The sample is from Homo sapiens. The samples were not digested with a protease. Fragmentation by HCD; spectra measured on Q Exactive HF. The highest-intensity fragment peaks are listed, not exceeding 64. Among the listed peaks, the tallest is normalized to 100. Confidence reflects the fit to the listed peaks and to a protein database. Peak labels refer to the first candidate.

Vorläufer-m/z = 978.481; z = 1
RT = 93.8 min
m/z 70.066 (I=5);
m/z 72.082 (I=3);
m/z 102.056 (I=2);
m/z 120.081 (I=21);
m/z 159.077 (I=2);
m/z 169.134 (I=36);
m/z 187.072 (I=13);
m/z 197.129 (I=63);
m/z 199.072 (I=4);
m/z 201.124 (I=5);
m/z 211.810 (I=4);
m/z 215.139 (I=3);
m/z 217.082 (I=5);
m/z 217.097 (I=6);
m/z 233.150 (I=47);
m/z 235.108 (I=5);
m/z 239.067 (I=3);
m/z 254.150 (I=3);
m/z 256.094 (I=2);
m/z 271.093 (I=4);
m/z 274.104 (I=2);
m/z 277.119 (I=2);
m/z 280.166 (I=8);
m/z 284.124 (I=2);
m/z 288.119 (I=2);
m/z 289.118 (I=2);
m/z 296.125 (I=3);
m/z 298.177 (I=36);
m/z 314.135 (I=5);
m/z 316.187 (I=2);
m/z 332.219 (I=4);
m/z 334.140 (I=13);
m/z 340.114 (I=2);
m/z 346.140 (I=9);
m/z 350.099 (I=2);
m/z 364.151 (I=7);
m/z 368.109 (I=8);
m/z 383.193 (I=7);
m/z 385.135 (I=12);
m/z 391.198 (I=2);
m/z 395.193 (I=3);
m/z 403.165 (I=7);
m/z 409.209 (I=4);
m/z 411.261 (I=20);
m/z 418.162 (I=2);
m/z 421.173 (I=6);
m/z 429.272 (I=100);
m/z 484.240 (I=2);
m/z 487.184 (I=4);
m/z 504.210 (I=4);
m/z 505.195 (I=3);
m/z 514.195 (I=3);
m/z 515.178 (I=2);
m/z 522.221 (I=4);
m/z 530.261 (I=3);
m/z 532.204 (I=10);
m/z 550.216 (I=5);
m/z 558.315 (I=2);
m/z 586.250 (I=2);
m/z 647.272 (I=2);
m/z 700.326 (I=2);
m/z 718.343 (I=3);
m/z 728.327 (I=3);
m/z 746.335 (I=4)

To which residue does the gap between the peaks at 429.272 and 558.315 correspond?
They sit 129.043 apart, and that matches glutamate (E) (residue mass 129.043).

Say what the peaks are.
70.07: Imm-P
72.08: Imm-V
102.06: Imm-E
120.08: Imm-F
159.08: a2
169.13: int. PV-CO
187.07: b2
197.13: int. PV
199.07: int. SE-H2O
201.12: int. VT
215.14: y2-H2O
217.08: int. SE
217.10: int. FS-H2O
233.15: y2
235.11: int. FS
277.12: int. EF
280.17: int. PVT-H2O
296.13: int. SEP-H2O
298.18: int. PVT
314.14: int. SEP
332.22: y3
334.14: b3
346.14: int. EFS-H2O
364.15: int. EFS
403.17: b4-H2O
411.26: y4-H2O
421.17: b4
429.27: y4
522.22: a5
532.20: b5-H2O
550.22: b5
558.32: y5
647.27: b6
718.34: a7
728.33: b7-H2O
746.34: b7

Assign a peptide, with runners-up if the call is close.
GEFSEPVTL [very strong]

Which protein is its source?
Fibronectin type III and SPRY domain-containing protein 1 (FSD1, Q9BTV5), residues 255 to 263.

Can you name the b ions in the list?
b2, b3, b4, b5, b6 and b7.

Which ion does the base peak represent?
m/z: 429.272 | Ion: y4 | Description: the last 4 residues (PVTL), charge 1+